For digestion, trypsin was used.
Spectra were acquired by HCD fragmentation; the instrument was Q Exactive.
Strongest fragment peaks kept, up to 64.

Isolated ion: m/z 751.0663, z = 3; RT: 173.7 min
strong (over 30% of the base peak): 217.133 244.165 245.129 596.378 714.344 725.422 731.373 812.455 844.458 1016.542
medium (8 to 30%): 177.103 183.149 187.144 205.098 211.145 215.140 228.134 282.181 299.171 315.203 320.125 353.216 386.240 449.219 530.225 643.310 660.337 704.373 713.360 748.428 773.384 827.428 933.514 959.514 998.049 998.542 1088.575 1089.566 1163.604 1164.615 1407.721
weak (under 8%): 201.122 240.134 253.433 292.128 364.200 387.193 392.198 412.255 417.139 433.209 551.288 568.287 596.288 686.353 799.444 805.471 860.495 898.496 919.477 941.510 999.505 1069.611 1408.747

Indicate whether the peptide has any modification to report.
Yes: deamidation on N1.

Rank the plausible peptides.
  N(deam)GFINLALPFFGFSEPIAAPK | good

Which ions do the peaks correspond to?
244.165 [y2], 315.203 [y3], 386.240 [y4], 596.378 [y6], 725.422 [y7], 812.455 [y8], 959.514 [y9], 1016.542 [y10], 1163.604 [y11], 1407.721 [y13], 704.373 [y13^2], 320.125 [b3], 433.209 [b4], 660.337 [b6], 731.373 [b7], 844.458 [b8], 941.510 [b9], 1088.575 [b10], 998.542 [y10-18], 999.505 [y10-17], 530.225 [b5-17], 643.310 [b6-17], 713.360 [b7-18], 714.344 [b7-17], 827.428 [b8-17], 292.128 [a3], 177.103 [int. GF-28], 183.149 [int. LP-28], 205.098 [int. GF], 211.145 [int. LP], 217.133 [int. PF-28], 228.134 [int. IN], 240.134 [int. AAP], 245.129 [int. PF], 282.181 [int. ALP], 299.171 [int. NLA], 353.216 [int. PIAA], 392.198 [int. PFF], 412.255 [int. INLA], 449.219 [int. PFFG], 596.288 [int. PFFGF], 1164.615 [y11 iso1]

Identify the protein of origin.
E1 ubiquitin-activating enzyme (NEMVEDRAFT_v1g129964, A7SSG6), residues 873 to 893.